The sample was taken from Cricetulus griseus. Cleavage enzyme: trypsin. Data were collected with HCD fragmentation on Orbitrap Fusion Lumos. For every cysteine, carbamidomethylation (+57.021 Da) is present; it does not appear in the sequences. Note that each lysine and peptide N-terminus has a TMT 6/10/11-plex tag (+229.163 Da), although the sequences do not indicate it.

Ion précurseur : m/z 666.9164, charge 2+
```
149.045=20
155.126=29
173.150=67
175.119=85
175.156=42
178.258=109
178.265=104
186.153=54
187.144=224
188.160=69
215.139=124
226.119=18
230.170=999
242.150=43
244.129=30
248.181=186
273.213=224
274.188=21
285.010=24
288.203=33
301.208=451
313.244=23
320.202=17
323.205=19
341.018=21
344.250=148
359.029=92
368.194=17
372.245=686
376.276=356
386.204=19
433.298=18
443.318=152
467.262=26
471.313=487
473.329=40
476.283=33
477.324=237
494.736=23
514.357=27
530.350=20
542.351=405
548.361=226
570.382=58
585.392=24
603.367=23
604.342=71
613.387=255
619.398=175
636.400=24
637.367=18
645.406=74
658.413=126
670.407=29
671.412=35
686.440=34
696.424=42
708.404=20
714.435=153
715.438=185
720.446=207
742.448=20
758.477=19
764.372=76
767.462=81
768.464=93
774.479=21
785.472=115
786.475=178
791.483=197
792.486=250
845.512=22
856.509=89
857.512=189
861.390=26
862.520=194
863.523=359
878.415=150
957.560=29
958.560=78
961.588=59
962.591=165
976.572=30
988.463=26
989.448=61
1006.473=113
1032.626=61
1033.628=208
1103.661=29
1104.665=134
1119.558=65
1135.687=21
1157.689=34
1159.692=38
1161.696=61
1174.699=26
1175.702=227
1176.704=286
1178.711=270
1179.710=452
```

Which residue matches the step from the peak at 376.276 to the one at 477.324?
The interval measures 101.048 and matches threonine (T), residue mass 101.048.

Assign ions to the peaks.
[(226.119, "AAT-H2O internal"), (230.170, "whole tag"), (242.150, "AVA internal"), (244.129, "AAT internal"), (273.213, "a1"), (301.208, "b1"), (344.250, "a2"), (372.245, "b2"), (376.276, "y1"), (443.318, "a3"), (471.313, "b3"), (477.324, "y2"), (514.357, "a4"), (530.350, "y3-H2O"), (542.351, "b4"), (548.361, "y3"), (585.392, "a5"), (613.387, "b5"), (619.398, "y4"), (686.440, "a6"), (696.424, "b6-H2O"), (714.435, "b6"), (720.446, "y5"), (767.462, "b7-H2O"), (785.472, "b7"), (791.483, "y6"), (856.509, "b8"), (862.520, "y7"), (957.560, "b9"), (961.588, "y8"), (1032.626, "y9")]

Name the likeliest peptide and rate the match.
AAVAATAATK [almost certain]